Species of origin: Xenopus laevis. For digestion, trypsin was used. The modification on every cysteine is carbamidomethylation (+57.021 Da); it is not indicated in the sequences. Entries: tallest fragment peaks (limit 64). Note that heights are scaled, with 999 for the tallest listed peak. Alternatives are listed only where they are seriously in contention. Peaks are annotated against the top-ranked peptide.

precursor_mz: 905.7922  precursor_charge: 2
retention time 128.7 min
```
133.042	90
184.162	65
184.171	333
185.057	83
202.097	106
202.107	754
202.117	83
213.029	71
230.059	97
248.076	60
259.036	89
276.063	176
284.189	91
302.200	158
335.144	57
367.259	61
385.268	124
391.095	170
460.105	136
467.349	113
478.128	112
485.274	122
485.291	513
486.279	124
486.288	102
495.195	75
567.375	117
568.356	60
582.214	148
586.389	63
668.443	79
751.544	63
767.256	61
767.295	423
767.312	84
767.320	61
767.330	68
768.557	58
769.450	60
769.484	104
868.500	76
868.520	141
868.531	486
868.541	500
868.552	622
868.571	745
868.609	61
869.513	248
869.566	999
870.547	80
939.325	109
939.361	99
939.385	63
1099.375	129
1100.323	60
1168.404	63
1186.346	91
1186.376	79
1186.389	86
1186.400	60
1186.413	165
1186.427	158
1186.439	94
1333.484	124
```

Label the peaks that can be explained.
335.144: y2 +CR
495.195: y3 +C
582.214: y4 +S
767.295: y6 +GQ
939.325: y8 +GD
1099.375: y9 +C
1186.400: y10 +S
1333.484: y11 +F
276.063: b2 +CD
391.095: b3 +D
478.128: b4 +S
1168.404: y10-18
460.105: b4-18
133.042: a1
248.076: a2

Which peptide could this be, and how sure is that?
CDDSFSCGDGQSCCR
ID confidence: 90%

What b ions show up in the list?
b2, b3 and b4.

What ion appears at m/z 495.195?
m/z 495.195, ion y3, the last 3 residues (CCR), charge 1+.

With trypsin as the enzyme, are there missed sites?
No missed cleavages.